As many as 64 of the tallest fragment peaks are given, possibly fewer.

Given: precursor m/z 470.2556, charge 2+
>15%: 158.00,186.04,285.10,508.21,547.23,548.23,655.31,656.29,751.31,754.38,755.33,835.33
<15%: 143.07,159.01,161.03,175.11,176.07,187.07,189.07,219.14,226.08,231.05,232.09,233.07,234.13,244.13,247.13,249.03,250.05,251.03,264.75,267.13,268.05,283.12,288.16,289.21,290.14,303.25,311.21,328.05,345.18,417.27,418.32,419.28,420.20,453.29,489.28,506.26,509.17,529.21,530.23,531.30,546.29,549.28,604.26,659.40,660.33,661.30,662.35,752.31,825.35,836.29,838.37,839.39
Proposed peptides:
- NAVFYLGR - confident, 99%
Molecular formula: C44H66N12O11
Intensity explained: 50%
Cleavages seen: 7 of 7
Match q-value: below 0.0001
Protein: Glutamine--fructose-6-phosphate aminotransferase [isomerizing] (glmS, D6GSZ2)
Protein positions: 465-472
Residues the ladder does not order: none
Identified fragments: 655.31: y5; 754.38: y6; 158.00: a2; 186.04: b2; 508.21: y4; 656.29: y5 13C; 285.10: b3; 755.33: y6 13C; 175.11: y1; 345.18: y3; 232.09: y2; 509.17: y4 13C; 268.05: b3-NH3; 267.13: b3-H2O; 825.35: y7

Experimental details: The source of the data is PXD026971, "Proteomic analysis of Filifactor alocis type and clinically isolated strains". Sample origin: Filifactor alocis. Conditions of this sample: material: cells; medium: fastidious anaerobe agar; time: 3 days; extract: tryptic digest (PreOmics iST). The protease used was trypsin. MS instrument: Orbitrap Fusion | fragmentation: HCD. Low-resolution MS/MS; allow 0.5 m/z on fragment masses.